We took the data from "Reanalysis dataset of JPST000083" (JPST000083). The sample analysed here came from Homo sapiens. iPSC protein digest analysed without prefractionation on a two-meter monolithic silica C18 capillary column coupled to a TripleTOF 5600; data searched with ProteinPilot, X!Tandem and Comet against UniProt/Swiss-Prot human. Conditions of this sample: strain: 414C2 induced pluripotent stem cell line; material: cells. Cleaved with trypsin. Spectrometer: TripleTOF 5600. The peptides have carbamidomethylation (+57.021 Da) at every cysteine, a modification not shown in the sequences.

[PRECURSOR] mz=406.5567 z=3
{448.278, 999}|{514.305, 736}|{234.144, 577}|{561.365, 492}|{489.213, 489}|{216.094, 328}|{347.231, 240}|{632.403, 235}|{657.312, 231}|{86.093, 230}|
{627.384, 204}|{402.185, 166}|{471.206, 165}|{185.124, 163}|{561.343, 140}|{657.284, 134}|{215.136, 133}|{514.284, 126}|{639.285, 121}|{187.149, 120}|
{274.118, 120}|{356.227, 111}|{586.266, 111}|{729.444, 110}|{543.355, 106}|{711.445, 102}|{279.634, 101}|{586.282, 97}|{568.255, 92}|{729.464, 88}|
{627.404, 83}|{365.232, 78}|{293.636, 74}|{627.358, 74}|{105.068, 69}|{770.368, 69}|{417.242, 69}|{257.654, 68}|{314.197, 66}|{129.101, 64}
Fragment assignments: 216.094 = b2+ | 234.144 = y2+ | 274.118 = int. WS | 347.231 = y3+ | 356.227 = y7-H2O++ | 365.232 = y7++ | 402.185 = b3+ | 448.278 = y4+ | 471.206 = b4-H2O+ | 489.213 = b4+ | 543.355 = y5-H2O+ | 561.365 = y5+ | 568.255 = b5-H2O+ | 586.266 = b5+ | 632.403 = y6+ | 639.285 = b6-H2O+ | 657.312 = b6+ | 711.445 = y7-H2O+ | 729.444 = y7+
Call: SQWSPALTISK
Estimated probability: 0.99
Modifications: none
Chemical formula: C55H88N14O17
Precursor error: +2.5 ppm
Intensity explained: 63%
Backbone bonds with an ion: 8 of 10
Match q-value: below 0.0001
Observed mass: 1216.648 Da
Order taken from the database: S1-Q2, S10-K11